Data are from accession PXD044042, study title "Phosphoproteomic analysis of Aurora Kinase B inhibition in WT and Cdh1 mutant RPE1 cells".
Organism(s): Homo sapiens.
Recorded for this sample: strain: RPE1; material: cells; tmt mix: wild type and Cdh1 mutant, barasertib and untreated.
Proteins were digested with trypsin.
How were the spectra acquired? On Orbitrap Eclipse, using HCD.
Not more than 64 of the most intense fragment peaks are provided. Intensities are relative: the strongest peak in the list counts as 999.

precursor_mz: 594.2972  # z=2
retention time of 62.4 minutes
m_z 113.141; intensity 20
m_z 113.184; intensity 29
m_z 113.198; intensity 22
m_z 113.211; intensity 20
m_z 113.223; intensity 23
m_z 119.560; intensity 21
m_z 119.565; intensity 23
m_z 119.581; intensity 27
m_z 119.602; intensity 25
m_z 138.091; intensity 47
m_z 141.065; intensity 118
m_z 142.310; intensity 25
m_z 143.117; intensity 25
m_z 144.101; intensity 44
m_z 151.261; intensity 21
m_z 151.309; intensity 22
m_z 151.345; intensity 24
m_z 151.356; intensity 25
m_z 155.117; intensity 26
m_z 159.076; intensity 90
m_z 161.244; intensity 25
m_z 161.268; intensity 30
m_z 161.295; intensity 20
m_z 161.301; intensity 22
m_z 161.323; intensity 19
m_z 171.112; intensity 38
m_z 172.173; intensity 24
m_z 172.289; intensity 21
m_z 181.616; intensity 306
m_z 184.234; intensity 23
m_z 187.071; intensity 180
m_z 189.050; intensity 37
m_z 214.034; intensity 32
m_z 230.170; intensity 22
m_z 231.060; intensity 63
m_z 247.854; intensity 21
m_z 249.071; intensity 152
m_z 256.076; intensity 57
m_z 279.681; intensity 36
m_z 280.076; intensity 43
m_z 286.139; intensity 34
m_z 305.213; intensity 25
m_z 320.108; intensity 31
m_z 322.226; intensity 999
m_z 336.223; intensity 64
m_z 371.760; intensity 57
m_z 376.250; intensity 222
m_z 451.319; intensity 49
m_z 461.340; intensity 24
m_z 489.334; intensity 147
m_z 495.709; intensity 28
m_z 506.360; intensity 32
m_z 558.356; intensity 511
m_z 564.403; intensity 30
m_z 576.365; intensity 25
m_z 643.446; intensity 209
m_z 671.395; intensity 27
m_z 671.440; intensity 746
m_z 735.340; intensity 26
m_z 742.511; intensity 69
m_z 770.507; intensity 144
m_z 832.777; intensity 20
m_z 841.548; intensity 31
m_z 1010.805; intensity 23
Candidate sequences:
  (tmtpro)-ALS(ph)IVADD - very high
PTMs: a TMTpro tag on the N-terminus and phosphorylation on S3
Calculated monoisotopic mass: 1186.5807 Da
Intensity explained: 39%
Cleavages seen: 4 of 7
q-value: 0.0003
Protein: Bridging integrator 3 (BIN3, Q9NQY0)
Species: Homo sapiens
Observed mass: 1186.580 Da
Order taken from the database: S3-V5
Marked peaks:
m_z 113.141; intensity 20; annotation unassigned
m_z 113.184; intensity 29; annotation unassigned
m_z 113.198; intensity 22; annotation unassigned
m_z 113.211; intensity 20; annotation unassigned
m_z 113.223; intensity 23; annotation unassigned
m_z 119.560; intensity 21; annotation unassigned
m_z 119.565; intensity 23; annotation unassigned
m_z 119.581; intensity 27; annotation unassigned
m_z 119.602; intensity 25; annotation unassigned
m_z 138.091; intensity 47; annotation unassigned
m_z 141.065; intensity 118; annotation unassigned
m_z 142.310; intensity 25; annotation unassigned
m_z 143.117; intensity 25; annotation unassigned
m_z 144.101; intensity 44; annotation unassigned
m_z 151.261; intensity 21; annotation unassigned
m_z 151.309; intensity 22; annotation unassigned
m_z 151.345; intensity 24; annotation unassigned
m_z 151.356; intensity 25; annotation unassigned
m_z 155.117; intensity 26; annotation unassigned
m_z 159.076; intensity 90; annotation unassigned
m_z 161.244; intensity 25; annotation unassigned
m_z 161.268; intensity 30; annotation unassigned
m_z 161.295; intensity 20; annotation unassigned
m_z 161.301; intensity 22; annotation unassigned
m_z 161.323; intensity 19; annotation unassigned
m_z 171.112; intensity 38; annotation unassigned
m_z 172.173; intensity 24; annotation unassigned
m_z 172.289; intensity 21; annotation unassigned
m_z 181.616; intensity 306; annotation unassigned
m_z 184.234; intensity 23; annotation unassigned
m_z 187.071; intensity 180; annotation unassigned
m_z 189.050; intensity 37; annotation unassigned
m_z 214.034; intensity 32; annotation unassigned
m_z 230.170; intensity 22; annotation unassigned
m_z 231.060; intensity 63; annotation y2-H2O
m_z 247.854; intensity 21; annotation unassigned
m_z 249.071; intensity 152; annotation y2
m_z 256.076; intensity 57; annotation unassigned
m_z 279.681; intensity 36; annotation unassigned
m_z 280.076; intensity 43; annotation unassigned
m_z 286.139; intensity 34; annotation internal VAD
m_z 305.213; intensity 25; annotation whole tag
m_z 320.108; intensity 31; annotation y3
m_z 322.226; intensity 999; annotation unassigned
m_z 336.223; intensity 64; annotation unassigned
m_z 371.760; intensity 57; annotation unassigned
m_z 376.250; intensity 222; annotation b1
m_z 451.319; intensity 49; annotation unassigned
m_z 461.340; intensity 24; annotation a2
m_z 489.334; intensity 147; annotation b2
m_z 495.709; intensity 28; annotation unassigned
m_z 506.360; intensity 32; annotation unassigned
m_z 558.356; intensity 511; annotation b3-H3PO4
m_z 564.403; intensity 30; annotation unassigned
m_z 576.365; intensity 25; annotation unassigned
m_z 643.446; intensity 209; annotation unassigned
m_z 671.395; intensity 27; annotation unassigned
m_z 671.440; intensity 746; annotation b4-H3PO4
m_z 735.340; intensity 26; annotation unassigned
m_z 742.511; intensity 69; annotation unassigned
m_z 770.507; intensity 144; annotation b5-H3PO4
m_z 832.777; intensity 20; annotation unassigned
m_z 841.548; intensity 31; annotation b6-H3PO4
m_z 1010.805; intensity 23; annotation unassigned